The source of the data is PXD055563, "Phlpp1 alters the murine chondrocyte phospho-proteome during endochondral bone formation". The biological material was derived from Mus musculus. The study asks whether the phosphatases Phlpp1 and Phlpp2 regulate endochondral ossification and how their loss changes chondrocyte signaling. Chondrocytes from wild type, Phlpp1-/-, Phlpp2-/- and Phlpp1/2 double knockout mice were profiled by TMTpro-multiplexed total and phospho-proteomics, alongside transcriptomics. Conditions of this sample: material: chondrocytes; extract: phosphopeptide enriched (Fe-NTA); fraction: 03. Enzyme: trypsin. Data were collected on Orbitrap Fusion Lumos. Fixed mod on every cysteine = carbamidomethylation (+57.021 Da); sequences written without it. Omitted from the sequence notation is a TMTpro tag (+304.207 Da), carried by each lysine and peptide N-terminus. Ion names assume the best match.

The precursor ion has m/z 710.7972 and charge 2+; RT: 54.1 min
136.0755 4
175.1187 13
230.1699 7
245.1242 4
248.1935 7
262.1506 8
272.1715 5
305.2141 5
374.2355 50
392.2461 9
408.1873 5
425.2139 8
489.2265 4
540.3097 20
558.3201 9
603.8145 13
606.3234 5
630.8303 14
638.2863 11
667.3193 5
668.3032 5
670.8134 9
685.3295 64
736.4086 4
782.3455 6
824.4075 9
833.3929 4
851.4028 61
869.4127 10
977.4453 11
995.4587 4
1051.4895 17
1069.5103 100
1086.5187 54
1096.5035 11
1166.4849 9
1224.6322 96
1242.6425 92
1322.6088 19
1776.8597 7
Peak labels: y1+ +R at 175.1187, y2+ +S at 262.1506, y3+ +Y at 425.2139, y5+ +PY at 685.3295, y2-NH3+ at 245.1242, y3-NH3+ at 408.1873, y5-H2O+ at 667.3193, y5-NH3+ at 668.3032, y7-H3PO4+ at 851.4028, b3-H3PO4+ at 638.2863, imm(Y) at 136.0755, cleaved tag at 305.2141
Match: S[+79.9663]PS[+79.9663]PYYSR
P(correct): 99%
Competing matches: none close
PTMs: phosphorylation on S1 and phosphorylation on S3
Molecular formula: C51[13C]7H88N12[15N]2O23P2
Share of listed intensity explained: 24%
Backbone bonds with an ion: 4 of 7
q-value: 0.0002
Observed mass: 1419.580 Da